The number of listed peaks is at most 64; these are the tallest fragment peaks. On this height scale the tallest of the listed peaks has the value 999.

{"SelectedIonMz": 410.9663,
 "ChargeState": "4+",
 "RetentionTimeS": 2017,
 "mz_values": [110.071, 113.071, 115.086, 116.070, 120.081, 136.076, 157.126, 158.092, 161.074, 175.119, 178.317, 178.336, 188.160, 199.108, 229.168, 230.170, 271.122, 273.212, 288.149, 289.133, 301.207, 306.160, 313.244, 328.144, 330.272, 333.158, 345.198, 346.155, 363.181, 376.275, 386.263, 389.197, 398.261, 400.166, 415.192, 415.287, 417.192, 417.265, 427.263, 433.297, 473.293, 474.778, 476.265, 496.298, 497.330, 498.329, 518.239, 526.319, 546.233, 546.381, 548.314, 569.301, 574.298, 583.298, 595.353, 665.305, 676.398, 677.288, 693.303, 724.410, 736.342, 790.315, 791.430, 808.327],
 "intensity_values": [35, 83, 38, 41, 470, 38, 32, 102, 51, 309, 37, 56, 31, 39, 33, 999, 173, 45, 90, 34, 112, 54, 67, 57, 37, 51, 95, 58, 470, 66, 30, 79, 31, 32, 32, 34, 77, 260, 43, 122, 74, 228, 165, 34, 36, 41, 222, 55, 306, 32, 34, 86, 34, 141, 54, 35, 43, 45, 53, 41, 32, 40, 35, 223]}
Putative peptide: MREEFDK(tmt)IGMR, probability 0.99
Molecular formula: C67[13C]4H118N19[15N]O20S2
Calculated mass: 1639.8377 Da
Matched intensity: 72%
Backbone bonds with an ion: 9 of 10
Source protein: Cleavage and polyadenylation specificity factor subunit 5 (NUDT21, O43809)
Species: Homo sapiens
Precursor neutral mass: 1639.836 Da
Fragment matches: 230.170 = intact tag; 120.081 = Imm-F; 363.181 = y3; 175.119 = y1; 546.233 = b4; 417.265 = y5²⁺; 474.778 = y6²⁺; 808.327 = b6; 518.239 = a4; 271.122 = b2-NH3; 476.265 = y4; 583.298 = b7²⁺; 158.092 = y1-NH3; 288.149 = b2; 389.197 = b7³⁺; 417.192 = b3; 473.293 = int. DK(tmt); 346.155 = y3-NH3; 306.160 = y2; 693.303 = b5; 790.315 = b6-H2O; 665.305 = a5; 289.133 = y2-NH3; 548.314 = y7²⁺; 574.298 = b7-H2O²⁺; 415.192 = int. REE; 400.166 = b3-NH3

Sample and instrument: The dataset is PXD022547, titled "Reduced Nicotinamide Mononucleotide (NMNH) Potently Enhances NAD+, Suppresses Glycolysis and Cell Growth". organism=Homo sapiens. The sample: material: cultured cells. Digestion protease: trypsin. The instrument in this experiment was Orbitrap Fusion Lumos; ions were fragmented by HCD.